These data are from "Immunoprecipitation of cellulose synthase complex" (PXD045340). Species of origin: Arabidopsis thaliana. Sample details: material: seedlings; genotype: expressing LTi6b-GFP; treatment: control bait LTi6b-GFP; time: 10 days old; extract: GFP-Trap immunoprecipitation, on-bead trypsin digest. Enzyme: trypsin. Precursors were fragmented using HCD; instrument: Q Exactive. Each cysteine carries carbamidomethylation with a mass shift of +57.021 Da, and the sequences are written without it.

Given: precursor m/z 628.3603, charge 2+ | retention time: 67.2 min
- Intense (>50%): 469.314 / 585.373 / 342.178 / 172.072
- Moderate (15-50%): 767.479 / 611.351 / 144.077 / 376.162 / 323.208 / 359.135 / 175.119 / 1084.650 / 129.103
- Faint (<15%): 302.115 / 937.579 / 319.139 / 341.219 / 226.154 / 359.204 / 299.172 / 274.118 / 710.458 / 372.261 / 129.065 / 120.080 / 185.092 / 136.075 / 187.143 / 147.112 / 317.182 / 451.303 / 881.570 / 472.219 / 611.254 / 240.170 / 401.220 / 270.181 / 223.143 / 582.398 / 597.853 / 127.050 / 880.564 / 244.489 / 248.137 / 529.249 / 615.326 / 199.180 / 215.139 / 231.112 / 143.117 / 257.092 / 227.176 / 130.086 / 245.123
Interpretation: [Carbamyl]-QFGIGGALPPKK
Chance of being right: 75%
Close rivals: anything else (25%)
Precursor neutral mass: 1254.706 Da
Peak assignments:
- 120.080: imm. F
- 129.065: int. GA
- 129.103: y1-H2O
- 130.086: y1-NH3
- 144.077: a1
- 147.112: y1
- 172.072: b1
- 226.154: int. PK
- 299.172: int. IGGA
- 302.115: b2-NH3
- 319.139: b2
- 323.208: int. PPK
- 359.135: b3-NH3
- 372.261: y3
- 376.162: b3
- 451.303: y4-H2O
- 469.314: y4
- 472.219: b4-NH3
- 582.398: y5
- 710.458: y7
- 767.479: y8
- 880.564: y9
- 937.579: y10
- 1084.650: y11